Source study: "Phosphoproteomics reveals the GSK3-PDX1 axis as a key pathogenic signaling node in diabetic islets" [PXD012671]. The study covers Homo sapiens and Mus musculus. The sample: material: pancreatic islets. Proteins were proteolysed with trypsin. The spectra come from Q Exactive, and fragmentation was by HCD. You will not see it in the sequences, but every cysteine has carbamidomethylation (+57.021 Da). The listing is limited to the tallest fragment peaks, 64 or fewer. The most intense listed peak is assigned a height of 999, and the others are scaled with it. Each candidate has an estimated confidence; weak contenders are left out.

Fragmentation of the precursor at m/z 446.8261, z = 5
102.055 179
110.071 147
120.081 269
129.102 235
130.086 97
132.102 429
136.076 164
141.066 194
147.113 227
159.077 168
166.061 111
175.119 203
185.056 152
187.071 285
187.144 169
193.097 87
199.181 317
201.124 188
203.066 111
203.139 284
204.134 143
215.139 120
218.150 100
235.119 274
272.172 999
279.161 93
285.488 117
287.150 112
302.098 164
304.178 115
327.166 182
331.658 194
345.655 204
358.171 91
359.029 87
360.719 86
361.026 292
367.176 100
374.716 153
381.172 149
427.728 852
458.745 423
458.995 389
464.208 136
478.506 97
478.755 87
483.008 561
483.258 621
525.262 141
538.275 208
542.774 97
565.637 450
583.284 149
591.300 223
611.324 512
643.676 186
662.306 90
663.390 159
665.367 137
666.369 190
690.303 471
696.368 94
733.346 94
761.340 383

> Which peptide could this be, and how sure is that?
ADDPHFRPLPTEPAEREPR
Chance of being right: 99%

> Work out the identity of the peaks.
102.06 (immonium E); 110.07 (immonium H); 120.08 (immonium F); 159.08 (a2); 175.12 (y1); 187.07 (b2); 272.17 (y2); 279.16 (y4^2); 285.49 (y7^3); 302.10 (b3); 427.73 (y7^2); 525.26 (b9^2); 542.77 (y9^2); 565.64 (y14^3); 583.28 (PAERE internal); 591.30 (y10^2); 611.32 (y15^3); 643.68 (y16^3); 696.37 (y12^2)

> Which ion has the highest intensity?
The peak at m/z 272.172 is y2: the last 2 residues (PR), charge 1+.

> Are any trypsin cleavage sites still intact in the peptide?
1 found, after R16.